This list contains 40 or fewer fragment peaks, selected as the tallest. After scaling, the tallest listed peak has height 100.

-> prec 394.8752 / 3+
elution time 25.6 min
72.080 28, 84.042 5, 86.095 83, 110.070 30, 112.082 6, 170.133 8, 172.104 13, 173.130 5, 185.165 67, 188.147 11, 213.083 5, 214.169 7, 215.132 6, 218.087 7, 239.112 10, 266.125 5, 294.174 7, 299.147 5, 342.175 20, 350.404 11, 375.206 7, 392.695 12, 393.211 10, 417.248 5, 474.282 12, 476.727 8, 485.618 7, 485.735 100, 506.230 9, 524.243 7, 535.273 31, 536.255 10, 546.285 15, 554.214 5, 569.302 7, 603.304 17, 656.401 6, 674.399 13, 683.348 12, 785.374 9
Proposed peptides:
1. LVGETHELER | 99%
Calculated mass: 1181.6041 Da; Error: -0.2 ppm; Cleavages seen: 6 of 9; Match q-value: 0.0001; Protein's organism: Haloferax mediterranei; Observed mass: 1181.604 Da
Ion assignments: {"72.080": "V immonium", "86.095": "L/I immonium", "110.070": "H immonium", "185.165": "a2", "342.175": "y5^2", "392.695": "y6^2", "417.248": "y3", "476.727": "y8-H2O^2", "485.735": "y8^2", "535.273": "y9^2", "546.285": "y4", "683.348": "y5"}

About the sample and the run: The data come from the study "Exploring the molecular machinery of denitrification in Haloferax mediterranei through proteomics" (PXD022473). Material from Haloferax mediterranei ATCC 33500 was analysed. Recorded for this sample: strain: R-4 (ATCC 33500); material: membrane fraction (detergent micelles); genotype: wild type; treatment: anaerobic with 50 mM nitrate (denitrifying); time: 6 days anaerobic incubation; medium: 20% salt water with 0.5% yeast extract; extract: Triton X-100 solubilised membrane proteins; method: reversed-phase peptide LC, positive ESI QTOF, Auto MS/MS. Protease used: trypsin. How were the ions fragmented? By CID.